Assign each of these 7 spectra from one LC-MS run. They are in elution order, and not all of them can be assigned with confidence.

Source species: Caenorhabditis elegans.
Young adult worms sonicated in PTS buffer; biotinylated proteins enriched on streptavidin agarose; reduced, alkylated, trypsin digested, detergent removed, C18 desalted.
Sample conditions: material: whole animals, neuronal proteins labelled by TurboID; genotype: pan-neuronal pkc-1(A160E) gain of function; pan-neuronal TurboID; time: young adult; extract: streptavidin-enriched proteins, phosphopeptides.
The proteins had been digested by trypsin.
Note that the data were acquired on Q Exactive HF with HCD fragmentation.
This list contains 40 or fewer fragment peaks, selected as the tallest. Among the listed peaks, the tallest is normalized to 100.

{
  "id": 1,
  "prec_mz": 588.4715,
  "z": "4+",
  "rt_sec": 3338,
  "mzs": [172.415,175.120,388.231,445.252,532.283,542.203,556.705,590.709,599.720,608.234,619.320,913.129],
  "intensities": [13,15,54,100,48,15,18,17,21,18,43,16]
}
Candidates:
* RMSTSHS[+79.9663]DESC[+57.0215]SDGDSSGGGVR, probability 20%
* RMSTS[+79.9663]HSDESC[+57.0215]SDGDSSGGGVR, probability 20%
* RMS[+79.9663]TSHSDESC[+57.0215]SDGDSSGGGVR, probability 20%
* RMST[+79.9663]SHSDESC[+57.0215]SDGDSSGGGVR, probability 10%
* another sequence or form, probability 30%
Peaks accounted for, assuming the first:
y1	175.120
y4	388.231
y5	445.252
y6	532.283
b10-18^2	590.709
b10^2	599.720
y7	619.320

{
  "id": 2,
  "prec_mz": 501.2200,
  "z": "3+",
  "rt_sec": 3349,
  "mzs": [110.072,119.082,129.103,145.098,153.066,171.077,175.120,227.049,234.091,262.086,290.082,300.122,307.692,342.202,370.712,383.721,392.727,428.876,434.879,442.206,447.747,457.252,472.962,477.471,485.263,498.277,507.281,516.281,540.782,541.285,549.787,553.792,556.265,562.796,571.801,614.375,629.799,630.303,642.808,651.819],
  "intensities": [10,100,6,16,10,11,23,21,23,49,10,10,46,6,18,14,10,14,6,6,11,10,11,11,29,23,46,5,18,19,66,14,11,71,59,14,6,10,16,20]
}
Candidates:
* TC[+57.0215]ETQTS[+79.9663]PSVRR, probability 95%
Chemical formula: C55H97N20O25PS
From protein: WW domain-containing protein (CELE_Y92H12BM.1, G4SNJ8)
Peaks accounted for:
y1	175.120
a2	234.091
b2	262.086
y5^2	307.692
y6-98^2	342.202
y7-98^2	392.727
y9-98^2	507.281
y9^2	556.265
y10-98^2	571.801
y5	614.375
y11-98^2	651.819

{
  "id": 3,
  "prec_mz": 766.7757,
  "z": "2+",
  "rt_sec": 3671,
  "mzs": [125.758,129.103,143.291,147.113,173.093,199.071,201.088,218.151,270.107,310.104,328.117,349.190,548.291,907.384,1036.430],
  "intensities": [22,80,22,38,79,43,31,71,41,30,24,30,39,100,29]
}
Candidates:
* AES[+79.9663]EEDEDAQMAK, probability 99%
Chemical formula: C56H90N15O31PS
From protein: Oxysterol-binding protein (obr-1, A7DTF2)
Peaks accounted for:
y1-18	129.103
y1	147.113
a2	173.093
b2	201.088
y2	218.151
b3-98	270.107
y3	349.190
y5	548.291
y8	907.384
y9	1036.430

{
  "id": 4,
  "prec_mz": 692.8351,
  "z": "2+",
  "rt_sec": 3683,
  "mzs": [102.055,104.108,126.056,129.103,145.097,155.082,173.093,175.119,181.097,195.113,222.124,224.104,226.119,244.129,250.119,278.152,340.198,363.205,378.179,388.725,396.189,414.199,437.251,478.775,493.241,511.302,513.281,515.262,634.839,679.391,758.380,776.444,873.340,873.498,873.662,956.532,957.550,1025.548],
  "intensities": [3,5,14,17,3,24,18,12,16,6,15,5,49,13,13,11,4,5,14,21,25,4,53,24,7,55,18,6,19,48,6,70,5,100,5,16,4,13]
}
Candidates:
* ATAST[+79.9663]PPPAPPAAR, probability 98%
Chemical formula: C57H94N17O21P
From protein: Histone-lysine N-methyltransferase, H3 lysine-79 specific (dot-1.1, Q6AW06)
Peaks accounted for:
a2	145.097
b2-18	155.082
b2	173.093
y1	175.119
internal PP	195.113
b3-18	226.119
b3	244.129
y7^2	340.198
internal PPPA	363.205
y8^2	388.725
b5-98	414.199
y9^2	437.251
y10-98^2	478.775
y5	511.302
y7	679.391
y8	776.444
y9	873.498
y10-98	956.532

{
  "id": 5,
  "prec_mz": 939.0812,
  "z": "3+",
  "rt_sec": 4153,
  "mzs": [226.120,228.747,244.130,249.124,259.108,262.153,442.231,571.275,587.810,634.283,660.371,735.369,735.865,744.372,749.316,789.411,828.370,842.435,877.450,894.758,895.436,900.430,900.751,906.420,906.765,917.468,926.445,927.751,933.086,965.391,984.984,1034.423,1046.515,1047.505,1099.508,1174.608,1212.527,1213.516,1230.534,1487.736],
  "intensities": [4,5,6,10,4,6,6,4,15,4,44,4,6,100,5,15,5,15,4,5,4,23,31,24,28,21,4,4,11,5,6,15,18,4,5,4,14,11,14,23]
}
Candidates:
* EFDKNDSES[+79.9663]PVPSEKEQEPTTVSR, probability 98%
Chemical formula: C114H180N31O50P
From protein: AO13 ankyrin (unc-44, Q17343)
Peaks accounted for:
internal DK	244.130
a2	249.124
b2-18	259.108
y2	262.153
internal PSEK	442.231
internal PSEKE	571.275
y10^2	587.810
b5	634.283
y6	660.371
y13-18^2	735.369
y13-17^2	735.865
y13^2	744.372
b6	749.316
y7	789.411
y15^2	842.435
y8-17	900.430
p-98^3	906.420
y8	917.468
p-18^3	933.086
b8	965.391
y18-98^2	984.984
b9-98	1034.423
y9	1046.515
y20-98^2	1099.508
y10	1174.608
b11-98	1230.534
y13	1487.736

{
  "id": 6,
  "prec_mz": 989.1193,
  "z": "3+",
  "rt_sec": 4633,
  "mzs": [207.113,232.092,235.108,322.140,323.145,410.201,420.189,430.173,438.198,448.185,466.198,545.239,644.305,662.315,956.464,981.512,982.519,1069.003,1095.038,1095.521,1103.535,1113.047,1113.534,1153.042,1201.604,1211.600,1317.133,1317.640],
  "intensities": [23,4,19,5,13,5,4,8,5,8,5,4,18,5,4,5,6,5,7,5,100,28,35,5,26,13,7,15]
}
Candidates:
* YASGSPVPSEENS[+79.9663]NRVTETTTTTTVTR, probability 35%
* YASGSPVPS[+79.9663]EENSNRVTETTTTTTVTR, probability 30%
* YASGSPVPSEENSNRVT[+79.9663]ETTTTTTVTR, probability 10%
* another sequence or form, probability 25%
Peaks accounted for, assuming the first:
a2	207.113
internal SGS	232.092
b2	235.108
b3	322.140
a5	438.198
b5-18	448.185
b5	466.198
b6-18	545.239
b7-18	644.305
b7	662.315
p-98^3	956.464
y9	981.512
b21-98^2	1095.521
y20-98^2	1103.535
y22-98^2	1201.604
y11	1211.600
y25-98^2	1317.133
y25-98^2 iso1	1317.640

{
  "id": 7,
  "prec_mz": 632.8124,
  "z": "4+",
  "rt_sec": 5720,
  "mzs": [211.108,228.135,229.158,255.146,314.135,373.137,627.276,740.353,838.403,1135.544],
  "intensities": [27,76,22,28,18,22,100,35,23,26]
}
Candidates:
* VQPSEKKS[+79.9663]PTTVPTDLLDQEVH, probability 35%
* VQPSEKKSPTT[+79.9663]VPTDLLDQEVH, probability 10%
* VQPS[+79.9663]EKKSPTTVPTDLLDQEVH, probability 5%
* another sequence or form, probability 50%
Peaks accounted for, assuming the first:
b2-17	211.108
b2	228.135
y2	255.146
internal PSE	314.135
internal DQE	373.137
y5	627.276
y6	740.353
b15^2	838.403